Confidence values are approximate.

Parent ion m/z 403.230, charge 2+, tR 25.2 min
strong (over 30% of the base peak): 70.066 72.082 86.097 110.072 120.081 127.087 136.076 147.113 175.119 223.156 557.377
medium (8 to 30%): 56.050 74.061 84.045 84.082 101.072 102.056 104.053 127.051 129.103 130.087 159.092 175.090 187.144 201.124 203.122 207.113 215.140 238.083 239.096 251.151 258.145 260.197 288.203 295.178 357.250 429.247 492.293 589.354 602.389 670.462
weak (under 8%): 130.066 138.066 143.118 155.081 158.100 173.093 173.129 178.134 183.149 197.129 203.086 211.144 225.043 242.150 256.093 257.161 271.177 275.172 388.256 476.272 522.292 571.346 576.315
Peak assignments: {"imm. P": 70.07, "imm. V": 72.08, "imm. K-17": 84.08, "imm. L/I": 86.10, "y1-18": 129.10, "y1-17": 130.09, "imm. Y": 136.08, "y1": 147.11, "a2": 207.11, "y2": 260.20, "y3": 357.25, "y5": 571.35}
Top candidate: AYDVPLK (uncertain); alternatively M(+15.99)TTVPLK (outside chance)
Another sequence also explains some of the peaks.
Precursor neutral mass: 804.445 Da

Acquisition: Protease used: trypsin. Ion dissociation was performed by HCD.